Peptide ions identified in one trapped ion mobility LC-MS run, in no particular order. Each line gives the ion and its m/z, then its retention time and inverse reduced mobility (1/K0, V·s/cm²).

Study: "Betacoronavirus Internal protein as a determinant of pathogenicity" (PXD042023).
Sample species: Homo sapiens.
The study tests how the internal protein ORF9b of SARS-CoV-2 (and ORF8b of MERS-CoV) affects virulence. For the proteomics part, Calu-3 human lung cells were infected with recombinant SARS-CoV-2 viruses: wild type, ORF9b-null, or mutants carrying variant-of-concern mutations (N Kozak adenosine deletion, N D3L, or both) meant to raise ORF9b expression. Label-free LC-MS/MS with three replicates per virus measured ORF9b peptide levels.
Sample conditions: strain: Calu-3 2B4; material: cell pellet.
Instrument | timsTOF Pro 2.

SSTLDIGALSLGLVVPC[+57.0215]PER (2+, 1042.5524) RT 52.4 min; 1/K0 = 1.314
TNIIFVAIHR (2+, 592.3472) RT 36.2 min; 1/K0 = 0.922
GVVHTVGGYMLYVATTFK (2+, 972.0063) RT 47.1 min; 1/K0 = 1.196
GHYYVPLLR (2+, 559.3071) RT 31.1 min; 1/K0 = 0.925
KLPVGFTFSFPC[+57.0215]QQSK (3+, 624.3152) RT 42.2 min; 1/K0 = 0.842
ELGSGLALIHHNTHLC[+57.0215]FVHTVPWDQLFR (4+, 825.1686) RT 46.2 min; 1/K0 = 0.974
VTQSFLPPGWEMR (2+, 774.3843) RT 43.4 min; 1/K0 = 1.015
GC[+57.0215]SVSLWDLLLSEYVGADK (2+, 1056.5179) RT 56.8 min; 1/K0 = 1.215
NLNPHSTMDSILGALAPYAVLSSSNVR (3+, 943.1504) RT 53.0 min; 1/K0 = 1.210
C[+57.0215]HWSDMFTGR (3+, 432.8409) RT 30.3 min; 1/K0 = 0.736
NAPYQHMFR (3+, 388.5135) RT 19.6 min; 1/K0 = 0.713
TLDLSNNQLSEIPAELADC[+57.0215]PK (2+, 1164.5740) RT 46.2 min; 1/K0 = 1.260
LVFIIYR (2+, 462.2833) RT 41.4 min; 1/K0 = 0.825
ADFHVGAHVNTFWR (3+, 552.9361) RT 33.0 min; 1/K0 = 0.872
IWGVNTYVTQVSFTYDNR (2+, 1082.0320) RT 46.9 min; 1/K0 = 1.226
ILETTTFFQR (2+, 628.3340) RT 38.1 min; 1/K0 = 0.929
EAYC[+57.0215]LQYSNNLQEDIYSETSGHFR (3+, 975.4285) RT 42.6 min; 1/K0 = 1.039
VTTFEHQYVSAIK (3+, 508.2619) RT 26.7 min; 1/K0 = 0.840
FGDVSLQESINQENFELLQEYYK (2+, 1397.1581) RT 50.6 min; 1/K0 = 1.386
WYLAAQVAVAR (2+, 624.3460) RT 38.9 min; 1/K0 = 0.942
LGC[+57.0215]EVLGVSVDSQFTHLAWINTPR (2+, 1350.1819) RT 49.6 min; 1/K0 = 1.547
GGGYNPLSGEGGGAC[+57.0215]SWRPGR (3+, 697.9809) RT 30.5 min; 1/K0 = 0.863
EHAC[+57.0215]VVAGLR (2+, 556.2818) RT 16.5 min; 1/K0 = 0.843
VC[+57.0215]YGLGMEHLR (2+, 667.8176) RT 27.8 min; 1/K0 = 0.977
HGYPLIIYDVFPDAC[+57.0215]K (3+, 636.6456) RT 47.6 min; 1/K0 = 0.920
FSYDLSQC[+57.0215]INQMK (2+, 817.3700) RT 40.0 min; 1/K0 = 1.055
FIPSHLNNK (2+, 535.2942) RT 14.3 min; 1/K0 = 0.868
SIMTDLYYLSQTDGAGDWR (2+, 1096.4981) RT 51.8 min; 1/K0 = 1.284
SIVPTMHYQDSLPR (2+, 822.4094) RT 33.8 min; 1/K0 = 1.090